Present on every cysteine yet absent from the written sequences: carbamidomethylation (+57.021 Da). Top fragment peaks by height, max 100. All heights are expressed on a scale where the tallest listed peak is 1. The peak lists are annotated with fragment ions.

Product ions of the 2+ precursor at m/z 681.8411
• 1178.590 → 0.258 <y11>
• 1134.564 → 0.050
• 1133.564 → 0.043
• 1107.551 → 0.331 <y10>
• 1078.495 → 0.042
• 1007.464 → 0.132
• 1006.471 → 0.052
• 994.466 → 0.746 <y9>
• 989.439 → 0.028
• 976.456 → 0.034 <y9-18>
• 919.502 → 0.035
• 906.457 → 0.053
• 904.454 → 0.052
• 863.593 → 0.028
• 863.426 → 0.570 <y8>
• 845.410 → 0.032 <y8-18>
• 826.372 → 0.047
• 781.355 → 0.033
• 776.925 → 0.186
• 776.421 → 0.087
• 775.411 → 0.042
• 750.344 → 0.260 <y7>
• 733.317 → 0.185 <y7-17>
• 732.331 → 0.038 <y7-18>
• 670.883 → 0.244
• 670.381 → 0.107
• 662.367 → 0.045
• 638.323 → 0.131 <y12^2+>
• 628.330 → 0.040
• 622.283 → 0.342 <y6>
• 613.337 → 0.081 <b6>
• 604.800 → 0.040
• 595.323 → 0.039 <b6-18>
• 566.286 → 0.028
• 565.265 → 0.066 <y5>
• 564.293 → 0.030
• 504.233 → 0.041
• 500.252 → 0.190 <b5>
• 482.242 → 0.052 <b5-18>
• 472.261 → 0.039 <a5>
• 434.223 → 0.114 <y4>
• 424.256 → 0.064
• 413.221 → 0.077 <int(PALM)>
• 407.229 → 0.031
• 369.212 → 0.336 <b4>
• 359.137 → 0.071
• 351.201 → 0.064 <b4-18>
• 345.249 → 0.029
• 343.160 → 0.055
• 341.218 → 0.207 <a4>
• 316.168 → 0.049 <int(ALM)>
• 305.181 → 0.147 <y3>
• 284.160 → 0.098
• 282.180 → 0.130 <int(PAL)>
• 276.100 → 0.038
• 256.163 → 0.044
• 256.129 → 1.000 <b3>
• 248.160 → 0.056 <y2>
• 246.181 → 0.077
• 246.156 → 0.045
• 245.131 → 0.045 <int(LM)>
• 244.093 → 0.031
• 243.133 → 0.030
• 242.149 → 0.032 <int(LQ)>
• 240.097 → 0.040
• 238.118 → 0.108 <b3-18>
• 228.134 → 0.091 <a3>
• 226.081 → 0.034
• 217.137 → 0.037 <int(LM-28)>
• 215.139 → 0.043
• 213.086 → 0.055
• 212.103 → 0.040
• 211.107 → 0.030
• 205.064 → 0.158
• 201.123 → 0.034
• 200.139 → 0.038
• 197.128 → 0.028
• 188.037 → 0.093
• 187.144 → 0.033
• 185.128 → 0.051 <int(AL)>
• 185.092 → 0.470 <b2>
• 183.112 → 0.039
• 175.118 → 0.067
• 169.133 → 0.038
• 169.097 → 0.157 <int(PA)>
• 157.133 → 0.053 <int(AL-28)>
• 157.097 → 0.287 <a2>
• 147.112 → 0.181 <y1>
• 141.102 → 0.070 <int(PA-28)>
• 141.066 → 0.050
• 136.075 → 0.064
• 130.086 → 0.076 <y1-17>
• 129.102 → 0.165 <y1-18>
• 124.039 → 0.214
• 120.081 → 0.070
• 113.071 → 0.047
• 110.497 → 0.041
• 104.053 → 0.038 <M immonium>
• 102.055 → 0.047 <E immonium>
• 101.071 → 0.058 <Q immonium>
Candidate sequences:
1. SPALMLQGMEGTK, firm
Elemental formula: C57H99N15O19S2
Intensity explained: 69%
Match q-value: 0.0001
Protein: phosphoribosylformylglycinamidine synthase (AXG93_2015s1190, A0A176W4C9)
Protein positions: 1316-1328
Measured neutral mass: 1361.668 Da

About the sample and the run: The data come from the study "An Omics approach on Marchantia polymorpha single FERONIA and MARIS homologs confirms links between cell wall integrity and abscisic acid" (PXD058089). Sample origin: Marchantia polymorpha. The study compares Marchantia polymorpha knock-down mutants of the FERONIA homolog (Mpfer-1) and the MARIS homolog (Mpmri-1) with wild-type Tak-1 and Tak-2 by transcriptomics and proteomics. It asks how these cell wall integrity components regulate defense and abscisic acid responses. The digest was prepared with trypsin. Fragmentation by HCD; spectra measured on Q Exactive Plus.